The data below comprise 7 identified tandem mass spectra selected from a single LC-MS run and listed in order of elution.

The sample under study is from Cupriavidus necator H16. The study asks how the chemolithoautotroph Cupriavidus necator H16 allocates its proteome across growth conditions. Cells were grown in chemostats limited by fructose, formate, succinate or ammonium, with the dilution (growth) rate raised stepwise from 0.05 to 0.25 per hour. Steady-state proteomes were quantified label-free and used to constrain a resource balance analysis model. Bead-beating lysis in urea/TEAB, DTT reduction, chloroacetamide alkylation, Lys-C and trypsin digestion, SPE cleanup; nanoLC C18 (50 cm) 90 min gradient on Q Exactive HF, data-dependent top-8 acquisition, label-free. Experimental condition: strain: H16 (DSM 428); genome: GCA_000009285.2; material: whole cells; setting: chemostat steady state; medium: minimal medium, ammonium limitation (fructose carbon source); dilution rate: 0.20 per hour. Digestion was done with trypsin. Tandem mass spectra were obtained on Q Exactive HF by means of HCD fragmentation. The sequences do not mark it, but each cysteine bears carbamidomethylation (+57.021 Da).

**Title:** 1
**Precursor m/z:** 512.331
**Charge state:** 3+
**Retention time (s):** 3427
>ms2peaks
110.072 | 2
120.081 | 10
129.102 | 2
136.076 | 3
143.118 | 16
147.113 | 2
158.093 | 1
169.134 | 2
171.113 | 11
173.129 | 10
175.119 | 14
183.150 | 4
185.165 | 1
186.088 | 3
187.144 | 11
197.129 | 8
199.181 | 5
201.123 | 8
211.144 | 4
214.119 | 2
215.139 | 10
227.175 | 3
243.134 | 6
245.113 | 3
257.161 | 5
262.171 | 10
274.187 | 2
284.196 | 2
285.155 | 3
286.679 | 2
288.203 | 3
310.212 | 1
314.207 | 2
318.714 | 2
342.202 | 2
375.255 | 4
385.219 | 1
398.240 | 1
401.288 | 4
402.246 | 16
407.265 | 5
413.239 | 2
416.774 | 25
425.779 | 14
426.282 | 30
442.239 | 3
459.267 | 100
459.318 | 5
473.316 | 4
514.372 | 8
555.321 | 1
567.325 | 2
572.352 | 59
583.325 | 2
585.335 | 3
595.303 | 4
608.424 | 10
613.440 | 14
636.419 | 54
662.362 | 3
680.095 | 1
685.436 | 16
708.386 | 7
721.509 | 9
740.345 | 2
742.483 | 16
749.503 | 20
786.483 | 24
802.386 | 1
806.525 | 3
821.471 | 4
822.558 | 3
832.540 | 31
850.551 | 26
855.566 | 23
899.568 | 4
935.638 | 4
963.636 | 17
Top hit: RLGVPLITLLGGAVR, 99%
Assigned peaks:
m/z 459.267: y5+
m/z 572.352: y6+
m/z 636.419: b6+
m/z 832.540: b8-H2O+
m/z 426.282: b4+
m/z 850.551: b8+
m/z 416.774: b8-H2O++
m/z 786.483: y8+
m/z 749.503: b7+
m/z 963.636: b9+
m/z 143.118: int LG-CO
m/z 402.246: y4+
m/z 685.436: y7+
m/z 175.119: y1+
m/z 425.779: b8++
m/z 171.113: int LG
m/z 187.144: int IT-CO
m/z 215.139: int IT
m/z 608.424: a6+
m/z 262.171: b5++
m/z 721.509: a7+
m/z 197.129: int VP
m/z 257.161: y2-NH3+
m/z 199.181: int LI-CO
m/z 473.316: b9-H2O++
m/z 935.638: a9+
m/z 375.255: b7++
m/z 211.144: int PL
m/z 899.568: y9+
m/z 183.150: int PL-CO
m/z 442.239: y5-NH3+
m/z 285.155: int GGAV
m/z 227.175: int LI
m/z 186.088: int GGA
m/z 822.558: a8+
m/z 284.196: int LLG
m/z 274.187: y2+
m/z 318.714: b6++
m/z 169.134: int VP-CO
m/z 286.679: y6++
m/z 310.212: int VPL
m/z 158.093: y1-NH3+
m/z 385.219: y4-NH3+
m/z 555.321: y6-NH3+

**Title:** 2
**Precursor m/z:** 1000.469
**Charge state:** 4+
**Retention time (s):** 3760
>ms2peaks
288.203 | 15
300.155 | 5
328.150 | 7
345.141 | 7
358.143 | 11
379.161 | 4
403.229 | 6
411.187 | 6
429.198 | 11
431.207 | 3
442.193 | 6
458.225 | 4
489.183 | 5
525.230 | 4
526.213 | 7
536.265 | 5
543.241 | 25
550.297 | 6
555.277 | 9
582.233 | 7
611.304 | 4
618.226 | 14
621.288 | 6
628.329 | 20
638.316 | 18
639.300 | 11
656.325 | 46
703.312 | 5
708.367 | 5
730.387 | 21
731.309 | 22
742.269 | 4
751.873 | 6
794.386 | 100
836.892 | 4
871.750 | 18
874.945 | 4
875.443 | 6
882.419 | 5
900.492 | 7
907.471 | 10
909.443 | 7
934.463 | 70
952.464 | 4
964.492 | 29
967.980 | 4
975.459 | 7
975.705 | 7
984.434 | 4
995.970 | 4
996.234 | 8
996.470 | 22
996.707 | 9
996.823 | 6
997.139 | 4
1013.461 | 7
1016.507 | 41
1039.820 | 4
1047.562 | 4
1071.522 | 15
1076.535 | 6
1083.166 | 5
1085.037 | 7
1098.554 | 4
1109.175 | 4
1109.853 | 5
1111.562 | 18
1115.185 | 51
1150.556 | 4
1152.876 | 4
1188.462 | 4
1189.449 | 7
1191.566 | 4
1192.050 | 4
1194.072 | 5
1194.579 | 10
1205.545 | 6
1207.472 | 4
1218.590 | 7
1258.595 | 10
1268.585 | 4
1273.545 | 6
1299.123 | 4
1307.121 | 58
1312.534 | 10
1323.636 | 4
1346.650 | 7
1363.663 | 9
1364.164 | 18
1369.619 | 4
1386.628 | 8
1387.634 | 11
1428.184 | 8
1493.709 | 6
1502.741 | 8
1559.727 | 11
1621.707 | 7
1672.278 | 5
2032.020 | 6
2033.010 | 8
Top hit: TPTENLPEMMELPESMHPWFVGVQFHPEFTSTPR, 99%
Assigned peaks:
m/z 934.463: y8+
m/z 1307.121: y22++
m/z 1115.185: y28+++
m/z 656.325: b6+
m/z 1016.507: y17++
m/z 543.241: b5+
m/z 731.309: int PEMMEL
m/z 628.329: a6+
m/z 871.750: y22+++
m/z 1364.164: y23++ iso1
m/z 638.316: b6-H2O+
m/z 1071.522: y9+
m/z 618.226: int PEMME
m/z 358.143: int PEM
m/z 429.198: b4+
m/z 1387.634: b12+ iso1
m/z 639.300: b6-NH3+
m/z 1258.595: y21++
m/z 1194.579: y20++ iso1
m/z 555.277: int PTENL
m/z 1363.663: y23++
m/z 2033.010: y17+ iso1
m/z 1502.741: y13+
m/z 1386.628: b12+
m/z 1428.184: y24++
m/z 909.443: y23+++
m/z 1013.461: b9+
m/z 526.213: b5-NH3+
m/z 345.141: int TEN
m/z 582.233: int PESMH
m/z 1218.590: y10+
m/z 1346.650: y11+
m/z 328.150: int PTE
m/z 1085.037: y18++
m/z 1273.545: b11+
m/z 411.187: b4-H2O+
m/z 442.193: int PTEN
m/z 1493.709: y25++
m/z 751.873: y13++
m/z 875.443: y15++ iso1
m/z 2032.020: y17+
m/z 882.419: b8+
m/z 1672.278: y28++
m/z 489.183: int PEMM
m/z 300.155: b3+
m/z 708.367: y6+
m/z 536.265: y9++
m/z 1194.072: y20++
m/z 874.945: y15++
m/z 1039.820: y26+++
m/z 984.434: b17++
m/z 967.980: y16++
m/z 525.230: b5-H2O+
m/z 952.464: y24+++
m/z 1152.876: y29+++
m/z 458.225: int TENL
m/z 1150.556: y19++
m/z 995.970: prec-H2O++++
m/z 431.207: int PWF

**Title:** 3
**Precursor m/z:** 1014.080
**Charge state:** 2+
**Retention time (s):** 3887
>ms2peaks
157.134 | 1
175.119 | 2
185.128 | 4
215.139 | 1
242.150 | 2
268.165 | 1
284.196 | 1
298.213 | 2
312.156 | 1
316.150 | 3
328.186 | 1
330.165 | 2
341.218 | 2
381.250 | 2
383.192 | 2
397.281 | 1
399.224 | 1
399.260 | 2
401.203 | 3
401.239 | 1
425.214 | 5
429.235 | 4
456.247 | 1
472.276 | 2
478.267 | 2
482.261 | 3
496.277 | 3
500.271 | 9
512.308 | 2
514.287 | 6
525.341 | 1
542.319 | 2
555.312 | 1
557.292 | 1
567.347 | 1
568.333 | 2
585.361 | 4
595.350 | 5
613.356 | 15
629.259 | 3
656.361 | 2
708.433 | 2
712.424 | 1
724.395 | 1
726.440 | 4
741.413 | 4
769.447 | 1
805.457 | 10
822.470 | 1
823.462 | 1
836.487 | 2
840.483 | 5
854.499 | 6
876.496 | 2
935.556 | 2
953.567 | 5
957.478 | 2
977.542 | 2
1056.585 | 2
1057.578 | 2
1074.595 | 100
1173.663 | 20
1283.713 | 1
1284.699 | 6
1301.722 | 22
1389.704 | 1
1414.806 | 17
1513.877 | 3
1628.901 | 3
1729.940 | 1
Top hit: LALTDVIQVPTAPIGIYSR, 99%
Assigned peaks:
m/z 1074.595: y10+
m/z 1301.722: y12+
m/z 1173.663: y11+
m/z 1414.806: y13+
m/z 613.356: b6+
m/z 805.457: y7+
m/z 854.499: b8+
m/z 514.287: b5+
m/z 1284.699: y12-NH3+
m/z 953.567: b9+
m/z 425.214: y3+
m/z 595.350: b6-H2O+
m/z 185.128: b2+
m/z 726.440: b7+
m/z 429.235: int LTDV
m/z 585.361: a6+
m/z 496.277: b5-H2O+
m/z 316.150: int TDV
m/z 1513.877: y14+
m/z 1628.901: y15+
m/z 401.203: int ALTD
m/z 341.218: int VIQ
m/z 298.213: b3+
m/z 1057.578: y10-NH3+
m/z 876.496: y8+
m/z 1056.585: y10-H2O+
m/z 977.542: y9+
m/z 935.556: b9-H2O+
m/z 330.165: int LTD
m/z 242.150: int IQ
m/z 399.260: b4+
m/z 175.119: y1+
m/z 708.433: b7-H2O+
m/z 381.250: b4-H2O+
m/z 836.487: b8-H2O+
m/z 157.134: a2+
m/z 456.247: int DVIQ
m/z 328.186: int DVI
m/z 1283.713: y12-H2O+
m/z 284.196: int IGI
m/z 1729.940: y16+
m/z 312.156: int LTD-H2O
m/z 215.139: int LT
m/z 268.165: int PIG

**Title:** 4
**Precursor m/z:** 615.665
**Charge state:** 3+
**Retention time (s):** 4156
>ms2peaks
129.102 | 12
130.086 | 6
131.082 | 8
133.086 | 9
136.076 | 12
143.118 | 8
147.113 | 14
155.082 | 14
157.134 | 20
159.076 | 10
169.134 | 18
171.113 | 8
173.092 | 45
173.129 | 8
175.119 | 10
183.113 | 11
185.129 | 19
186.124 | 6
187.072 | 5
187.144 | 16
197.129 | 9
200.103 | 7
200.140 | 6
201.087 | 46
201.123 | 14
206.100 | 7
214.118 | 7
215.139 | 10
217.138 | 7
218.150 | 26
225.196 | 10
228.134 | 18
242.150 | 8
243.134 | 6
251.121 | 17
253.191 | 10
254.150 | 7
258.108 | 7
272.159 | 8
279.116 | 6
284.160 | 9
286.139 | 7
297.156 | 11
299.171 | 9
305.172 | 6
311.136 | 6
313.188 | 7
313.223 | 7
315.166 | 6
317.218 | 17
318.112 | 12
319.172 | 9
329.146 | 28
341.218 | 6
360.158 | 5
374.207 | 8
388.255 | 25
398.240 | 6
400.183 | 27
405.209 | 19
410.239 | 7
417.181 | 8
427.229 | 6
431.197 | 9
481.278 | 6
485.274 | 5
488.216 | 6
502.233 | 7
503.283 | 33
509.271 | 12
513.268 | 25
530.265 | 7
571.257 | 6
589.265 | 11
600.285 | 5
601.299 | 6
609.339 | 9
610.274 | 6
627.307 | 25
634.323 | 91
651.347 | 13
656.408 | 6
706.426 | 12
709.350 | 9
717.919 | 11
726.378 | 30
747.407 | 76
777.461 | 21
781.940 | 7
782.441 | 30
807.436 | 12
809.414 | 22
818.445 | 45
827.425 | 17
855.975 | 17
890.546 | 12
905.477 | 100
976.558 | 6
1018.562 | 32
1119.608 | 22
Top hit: AEQALNVTLSAIMDAVAK, 99%
Assigned peaks:
m/z 905.477: y9+
m/z 634.323: y6+
m/z 747.407: y7+
m/z 201.087: b2+
m/z 818.445: y8+
m/z 173.092: a2+
m/z 503.283: y5+
m/z 1018.562: y10+
m/z 726.378: b7+
m/z 329.146: b3+
m/z 400.183: b4+
m/z 218.150: y2+
m/z 388.255: y4+
m/z 627.307: b6+
m/z 513.268: b5+
m/z 1119.608: y11+
m/z 809.414: b8-H2O+
m/z 157.134: int AL-CO
m/z 185.129: int AL
m/z 228.134: int LN
m/z 827.425: b8+
m/z 317.218: y3+
m/z 187.144: int TL-CO
m/z 147.113: y1+
m/z 201.123: y2-NH3+
m/z 129.102: y1-H2O+
m/z 318.112: int MDA
m/z 297.156: int NVT-H2O
m/z 215.139: int TL
m/z 159.076: int SA
m/z 431.197: int AIMD
m/z 299.171: int ALN
m/z 197.129: int TL-H2O
m/z 709.350: b7-NH3+
m/z 131.082: int SA-CO
m/z 171.113: int AV
m/z 242.150: int AVA
m/z 143.118: int AV-CO
m/z 272.159: int LSA
m/z 417.181: int MDAV
m/z 374.207: y7++
m/z 214.118: int NV
m/z 258.108: int EQ
m/z 313.188: int QAL
m/z 286.139: int DAV
m/z 200.103: int QA
m/z 254.150: int LSA-H2O
m/z 130.086: y1-NH3+
m/z 398.240: int ALNV
m/z 186.124: int NV-CO
m/z 200.140: y2-H2O+
m/z 315.166: int NVT
m/z 427.229: int QALN
m/z 311.136: b3-H2O+
m/z 485.274: y5-H2O+
m/z 187.072: int DA
m/z 360.158: int IMD

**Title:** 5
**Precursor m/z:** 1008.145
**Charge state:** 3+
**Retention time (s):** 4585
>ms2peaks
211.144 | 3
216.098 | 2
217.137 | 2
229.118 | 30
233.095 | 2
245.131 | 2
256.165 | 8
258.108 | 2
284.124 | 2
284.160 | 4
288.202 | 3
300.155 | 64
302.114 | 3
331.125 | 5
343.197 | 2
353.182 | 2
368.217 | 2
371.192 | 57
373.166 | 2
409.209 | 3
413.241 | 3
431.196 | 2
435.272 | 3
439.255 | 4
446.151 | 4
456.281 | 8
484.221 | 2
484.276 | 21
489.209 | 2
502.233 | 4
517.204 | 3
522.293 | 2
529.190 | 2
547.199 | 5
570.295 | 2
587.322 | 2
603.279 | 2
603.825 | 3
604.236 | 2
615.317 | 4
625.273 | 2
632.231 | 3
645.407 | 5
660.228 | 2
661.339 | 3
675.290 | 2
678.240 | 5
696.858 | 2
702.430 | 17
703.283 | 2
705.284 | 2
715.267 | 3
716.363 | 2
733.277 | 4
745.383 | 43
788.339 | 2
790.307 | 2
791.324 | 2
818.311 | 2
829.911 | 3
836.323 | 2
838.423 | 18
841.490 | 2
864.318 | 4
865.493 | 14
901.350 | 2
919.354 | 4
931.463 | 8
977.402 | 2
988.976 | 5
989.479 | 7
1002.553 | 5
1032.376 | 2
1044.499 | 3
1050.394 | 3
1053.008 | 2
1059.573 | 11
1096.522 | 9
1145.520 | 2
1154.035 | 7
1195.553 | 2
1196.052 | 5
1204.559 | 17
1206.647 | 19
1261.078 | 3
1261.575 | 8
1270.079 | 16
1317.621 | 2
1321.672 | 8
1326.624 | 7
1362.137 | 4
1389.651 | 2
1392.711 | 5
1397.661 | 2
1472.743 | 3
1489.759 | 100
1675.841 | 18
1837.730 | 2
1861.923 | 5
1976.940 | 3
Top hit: DLAALMTDSQDWWPADFGHYGPLFIR, 99%
Assigned peaks:
m/z 1489.759: y13+
m/z 300.155: b3+
m/z 371.192: b4+
m/z 745.383: y13++
m/z 229.118: b2+
m/z 484.276: b5+
m/z 1206.647: y10+
m/z 1675.841: y14+
m/z 838.423: y14++
m/z 1204.559: y20++
m/z 702.430: y6+
m/z 1270.079: y21++
m/z 865.493: y7+
m/z 1059.573: y9+
m/z 1096.522: y18++
m/z 256.165: int LAA
m/z 931.463: y15++
m/z 456.281: a5+
m/z 1321.672: y11+
m/z 1261.575: y21-NH3++
m/z 989.479: y16++ iso1
m/z 1154.035: y19++
m/z 1326.624: y22++
m/z 988.976: y16++
m/z 1392.711: y12+
m/z 645.407: y5+
m/z 1861.923: y15+
m/z 1002.553: y8+
m/z 1196.052: y20-NH3++
m/z 331.125: int DSQ
m/z 615.317: b6+
m/z 1362.137: y23++
m/z 446.151: int DSQD
m/z 1261.078: y21-H2O++
m/z 302.114: int DW
m/z 435.272: y3+
m/z 517.204: int SQDW
m/z 288.202: y2+
m/z 1472.743: y13-NH3+
m/z 661.339: y11++
m/z 829.911: y14-NH3++
m/z 1044.499: y17-NH3++
m/z 1976.940: y16+
m/z 603.825: y10++
m/z 211.144: int PL
m/z 343.197: a4+
m/z 284.124: int PAD
m/z 1317.621: y22-H2O++
m/z 1195.553: y20-H2O++
m/z 625.273: int PADFGH
m/z 1053.008: y17++
m/z 217.137: int LM-CO
m/z 716.363: b7+
m/z 696.858: y12++
m/z 353.182: b4-H2O+
m/z 431.196: int PADF
m/z 233.095: int MT
m/z 216.098: int SQ
m/z 1397.661: y24++
m/z 373.166: int WW
m/z 245.131: int LM
m/z 1145.520: y19-NH3++
m/z 587.322: a6+

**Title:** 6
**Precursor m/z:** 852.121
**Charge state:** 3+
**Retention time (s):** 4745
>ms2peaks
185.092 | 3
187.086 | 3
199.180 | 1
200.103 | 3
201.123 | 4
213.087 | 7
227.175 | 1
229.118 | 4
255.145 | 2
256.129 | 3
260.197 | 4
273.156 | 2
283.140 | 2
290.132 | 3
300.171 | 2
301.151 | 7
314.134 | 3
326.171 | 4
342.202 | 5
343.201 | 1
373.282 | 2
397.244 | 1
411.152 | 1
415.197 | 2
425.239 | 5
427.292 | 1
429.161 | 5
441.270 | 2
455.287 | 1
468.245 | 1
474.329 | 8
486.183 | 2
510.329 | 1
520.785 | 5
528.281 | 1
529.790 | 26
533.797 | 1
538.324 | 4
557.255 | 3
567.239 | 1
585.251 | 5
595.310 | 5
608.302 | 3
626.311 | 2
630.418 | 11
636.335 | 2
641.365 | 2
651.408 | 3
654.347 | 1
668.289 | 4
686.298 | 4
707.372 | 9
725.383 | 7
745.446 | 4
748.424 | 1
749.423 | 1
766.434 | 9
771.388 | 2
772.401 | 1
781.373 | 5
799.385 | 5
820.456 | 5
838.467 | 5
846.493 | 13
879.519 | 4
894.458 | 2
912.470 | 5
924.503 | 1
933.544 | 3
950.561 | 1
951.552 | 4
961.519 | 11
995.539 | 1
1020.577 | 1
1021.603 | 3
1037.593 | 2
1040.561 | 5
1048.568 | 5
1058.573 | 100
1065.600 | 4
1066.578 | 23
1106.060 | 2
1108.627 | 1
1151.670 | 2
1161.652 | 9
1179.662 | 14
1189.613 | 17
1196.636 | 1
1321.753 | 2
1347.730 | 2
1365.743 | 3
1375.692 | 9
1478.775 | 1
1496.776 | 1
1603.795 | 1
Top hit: AAGTPDLVLLDIWMPDTDGVTLLK, 99%
Assigned peaks:
m/z 1058.573: y10+
m/z 529.790: y10++
m/z 1066.578: b11+
m/z 1189.613: y11+
m/z 1179.662: b12+
m/z 846.493: y8+
m/z 630.418: y6+
m/z 961.519: y9+
m/z 707.372: b8-H2O+
m/z 1161.652: b12-H2O+
m/z 1375.692: y12+
m/z 474.329: y4+
m/z 213.087: int PD
m/z 301.151: b4+
m/z 725.383: b8+
m/z 595.310: y11++
m/z 1048.568: b11-H2O+
m/z 425.239: int PDLV
m/z 838.467: b9+
m/z 429.161: int PDTD
m/z 342.202: int LLD
m/z 1040.561: y10-H2O+
m/z 820.456: b9-H2O+
m/z 520.785: y10-H2O++
m/z 585.251: int PDTDGV
m/z 326.171: int PDL
m/z 538.324: int PDLVL
m/z 745.446: y7+
m/z 201.123: int VT
m/z 951.552: b10+
m/z 229.118: int DL
m/z 260.197: y2+
m/z 651.408: int PDLVLL
m/z 608.302: b7-H2O+
m/z 256.129: int GTP
m/z 200.103: b3+
m/z 314.134: int TPD
m/z 933.544: b10-H2O+
m/z 185.092: int PD-CO
m/z 1365.743: b13+
m/z 300.171: int IW
m/z 283.140: b4-H2O+
m/z 626.311: b7+
m/z 415.197: int DIW
m/z 1347.730: b13-H2O+
m/z 486.183: int PDTDG
m/z 273.156: a4+
m/z 1151.670: a12+
m/z 441.270: int DLVL
m/z 373.282: y3+
m/z 1603.795: y14+
m/z 528.281: int LDIW
m/z 455.287: int LLDI
m/z 199.180: int LL-CO
m/z 427.292: int VTLL
m/z 227.175: int LL
m/z 1478.775: b14-H2O+
m/z 1496.776: b14+

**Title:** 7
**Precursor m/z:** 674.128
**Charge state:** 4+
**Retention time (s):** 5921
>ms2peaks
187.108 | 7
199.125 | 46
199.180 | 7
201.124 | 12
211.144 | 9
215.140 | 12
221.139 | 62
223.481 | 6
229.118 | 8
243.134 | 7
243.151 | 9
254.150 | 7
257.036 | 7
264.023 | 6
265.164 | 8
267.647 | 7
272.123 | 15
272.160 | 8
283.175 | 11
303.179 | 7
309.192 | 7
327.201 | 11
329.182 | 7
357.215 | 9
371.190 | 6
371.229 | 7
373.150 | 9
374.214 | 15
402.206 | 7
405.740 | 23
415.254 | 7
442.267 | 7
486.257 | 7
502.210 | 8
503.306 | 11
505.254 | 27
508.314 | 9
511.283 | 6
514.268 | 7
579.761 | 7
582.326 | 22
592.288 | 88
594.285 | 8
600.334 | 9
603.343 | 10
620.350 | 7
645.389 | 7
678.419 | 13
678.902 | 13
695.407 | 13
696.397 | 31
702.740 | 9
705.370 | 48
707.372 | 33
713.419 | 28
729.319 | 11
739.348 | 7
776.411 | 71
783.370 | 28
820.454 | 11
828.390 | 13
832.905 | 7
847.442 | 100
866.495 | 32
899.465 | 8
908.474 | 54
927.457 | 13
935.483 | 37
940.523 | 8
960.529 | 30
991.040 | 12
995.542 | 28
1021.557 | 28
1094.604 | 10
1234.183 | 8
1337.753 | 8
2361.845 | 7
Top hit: SALNTLLPPLVTGLDDIIAALSMAQR, 90%
Assigned peaks:
m/z 847.442: y8+
m/z 592.288: y5+
m/z 776.411: y7+
m/z 705.370: y6+
m/z 696.397: b7-NH3+
m/z 960.529: y9+
m/z 713.419: b7+
m/z 505.254: y4+
m/z 582.326: b6-H2O+
m/z 374.214: y3+
m/z 695.407: b7-H2O+
m/z 991.040: y19++
m/z 600.334: b6+
m/z 508.314: int PPLVT
m/z 272.160: b3+
m/z 254.150: b3-H2O+
m/z 303.179: y2+
m/z 371.229: int LVTG
m/z 329.182: int LNT
m/z 442.267: int LNTL